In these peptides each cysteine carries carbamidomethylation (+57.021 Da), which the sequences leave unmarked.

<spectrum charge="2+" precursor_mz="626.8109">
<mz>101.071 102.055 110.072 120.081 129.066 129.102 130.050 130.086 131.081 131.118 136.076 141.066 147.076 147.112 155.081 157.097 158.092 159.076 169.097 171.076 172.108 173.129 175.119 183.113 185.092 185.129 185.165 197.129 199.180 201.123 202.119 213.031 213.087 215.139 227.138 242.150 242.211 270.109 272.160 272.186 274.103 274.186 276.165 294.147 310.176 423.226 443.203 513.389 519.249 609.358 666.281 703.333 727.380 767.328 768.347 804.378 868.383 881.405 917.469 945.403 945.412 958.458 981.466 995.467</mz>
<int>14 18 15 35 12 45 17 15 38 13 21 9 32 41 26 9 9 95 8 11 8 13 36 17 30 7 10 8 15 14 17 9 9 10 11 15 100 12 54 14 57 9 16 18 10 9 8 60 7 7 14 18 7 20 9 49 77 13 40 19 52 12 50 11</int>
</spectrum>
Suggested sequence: SAILTTM[+15.9949]NETR, probability 99%
Formula: C50H89N15O20S
Matched intensity: 37%
Protein: Isocitrate dehydrogenase [NAD] subunit, mitochondrial (idh3g, F1QZA4)
Taxon: Danio rerio
Observed mass: 1251.607 Da
Order not shown by the fragments: S1-A2, N8-E9
Peak identities: 175.119 -> y1; 276.165 -> y2; 519.249 -> y4; 666.281 -> y5; 767.328 -> y6; 868.383 -> y7; 981.466 -> y8; 159.076 -> b2; 272.160 -> b3; 158.092 -> y1-NH3; 703.333 -> y6-CH4SO; 804.378 -> y7-CH4SO; 917.469 -> y8-CH4SO; 141.066 -> b2-H2O; 131.081 -> a2; 102.055 -> immonium E

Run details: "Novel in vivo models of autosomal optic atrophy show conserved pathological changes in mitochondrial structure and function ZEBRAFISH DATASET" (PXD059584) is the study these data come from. Biological source: Danio rerio. Experimental condition: material: larval heads. Digestion protease: trypsin. Spectra from Q Exactive. Fragment peaks have been charge-reduced to 1+ wherever their charge could be determined.